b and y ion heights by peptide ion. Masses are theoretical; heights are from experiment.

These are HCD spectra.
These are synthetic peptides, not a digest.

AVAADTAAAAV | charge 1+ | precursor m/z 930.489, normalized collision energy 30
171.1128(80) <b2+>
189.1234(20) <y2+>
242.1499(230) <b3+>
260.1605(20) <y3+>
313.1870(290) <b4+>
428.2140(190) <b5+>
529.2617(539) <b6+>
600.2988(839) <b7+>
671.3359(999) <b8+>
742.3730(589) <b9+>

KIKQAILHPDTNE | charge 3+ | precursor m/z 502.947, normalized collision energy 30
148.0604(999) <y1+>
242.1863(150) <b2+>
249.6736(10) <b4++>
262.1034(90) <y2+>
285.1921(70) <b5++>
341.7342(120) <b6++>
370.2813(90) <b3+>
466.8056(410) <b8++>
498.3398(50) <b4+>
515.3320(40) <b9++>
569.3770(100) <b5+>
572.8455(400) <b10++>
575.2308(30) <y5+>
623.3693(380) <b11++>
680.3908(799) <b12++>
682.4610(60) <b6+>
795.5451(80) <b7+>
825.3737(10) <y7+>
932.6040(260) <b8+>

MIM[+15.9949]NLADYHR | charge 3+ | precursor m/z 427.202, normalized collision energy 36
156.5926(80) <y2++>
175.1190(879) <y1+>
238.1242(210) <y3++>
245.1318(130) <b2+>
295.6377(40) <y4++>
312.1779(450) <y2+>
331.1562(40) <y5++>
387.6983(30) <y6++>
392.1672(190) <b3+>
475.2412(999) <y3+>
506.2101(140) <b4+>
590.2681(719) <y4+>
619.2942(40) <b5+>
661.3052(879) <y5+>
774.3893(250) <y6+>
888.4323(220) <y7+>

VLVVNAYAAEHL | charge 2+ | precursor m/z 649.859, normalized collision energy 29
213.1598(999) <b2+>
269.1608(190) <y2+>
312.2282(509) <b3+>
398.2034(60) <y3+>
411.2966(40) <b4+>
444.7141(20) <y8++>
469.2405(130) <y4+>
494.2484(20) <y9++>
525.3395(20) <b5+>
540.2776(190) <y5+>
543.7825(30) <y10++>
596.3766(20) <b6+>
600.3246(20) <y11++>
703.3409(300) <y6+>
774.3781(250) <y7+>
888.4210(699) <y8+>
987.4894(699) <y9+>
1086.5579(509) <y10+>
1199.6418(50) <y11+>

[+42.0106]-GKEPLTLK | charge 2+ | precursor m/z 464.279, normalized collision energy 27
147.1128(420) <y1+>
228.1343(170) <b2+>
260.1969(240) <y2+>
334.6843(10) <b6++>
357.1768(539) <b3+>
361.2445(170) <y3+>
414.7631(210) <y7++>
454.2296(30) <b4+>
474.3286(60) <y4+>
567.3137(90) <b5+>
571.3813(999) <y5+>
668.3614(160) <b6+>
700.4240(390) <y6+>
781.4454(160) <b7+>
828.5189(10) <y7+>

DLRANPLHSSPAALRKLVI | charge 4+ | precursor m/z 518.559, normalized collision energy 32
132.1019(390) <y1+>
229.1183(60) <b2+>
231.1703(120) <y2+>
285.6534(120) <b5++>
334.1797(340) <b6++>
385.2194(10) <b3+>
390.7218(30) <b7++>
431.2664(310) <y12+++>
459.2512(210) <b8++>
490.8344(240) <y9++>
501.3120(50) <y14+++>
502.7672(130) <b9++>
546.2833(180) <b10++>
570.2994(999) <b5+>
576.6603(150) <b16+++>
577.8664(380) <y11++>
614.3550(300) <b17+++>
615.0390(140) <y17+++>
630.3282(80) <b12++>
646.3959(849) <y12++>
647.3778(440) <b18+++>
665.8467(40) <b13++>
667.3522(20) <b6+>
702.9379(30) <y13++>
741.5345(30) <y6+>
780.4363(350) <b7+>
812.5717(30) <y7+>
864.4868(20) <b16++>
883.6088(10) <y8+>
980.6615(70) <y9+>
1067.6935(60) <y10+>
1154.7256(30) <y11+>